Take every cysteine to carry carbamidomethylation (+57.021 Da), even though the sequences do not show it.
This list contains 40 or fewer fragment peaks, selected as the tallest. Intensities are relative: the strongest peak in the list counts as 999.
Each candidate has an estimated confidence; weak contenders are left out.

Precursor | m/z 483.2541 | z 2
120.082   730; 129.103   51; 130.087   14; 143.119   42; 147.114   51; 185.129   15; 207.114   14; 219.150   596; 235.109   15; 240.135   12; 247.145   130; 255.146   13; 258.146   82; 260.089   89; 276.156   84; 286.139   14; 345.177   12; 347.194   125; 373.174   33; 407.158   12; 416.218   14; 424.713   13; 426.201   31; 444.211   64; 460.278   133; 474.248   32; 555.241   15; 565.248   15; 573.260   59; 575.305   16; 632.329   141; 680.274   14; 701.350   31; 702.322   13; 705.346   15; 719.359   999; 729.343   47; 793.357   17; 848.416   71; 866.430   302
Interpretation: VFSGDLAEK - very high
Chemical formula: C43H68N10O15
Calculated mass: 964.4866 Da
Mass error: +7.3 ppm
Intensity explained: 91%
Bond coverage: 8 of 8
Species: Homo sapiens
Neutral mass: 964.494 Da
Labelled peaks:
- 719.359: y7
- 120.082: immonium F
- 219.150: a2
- 866.430: y8
- 632.329: y6
- 460.278: y4
- 247.145: b2
- 347.194: y3
- 260.089: int SGD
- 276.156: y2
- 258.146: y2-H2O
- 848.416: y8-H2O
- 147.114: y1
- 129.103: y1-H2O
- 373.174: int SGDL
- 474.248: parent-H2O^2
- 701.350: y7-H2O
- 575.305: y5
- 235.109: int FS
- 185.129: int LA
- 130.087: y1-NH3
- 207.114: int FS-CO
- 286.139: int GDL
- 424.713: y8-H2O^2
- 407.158: int FSGD

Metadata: The analysed material came from Homo sapiens. Fragment ions were generated by HCD.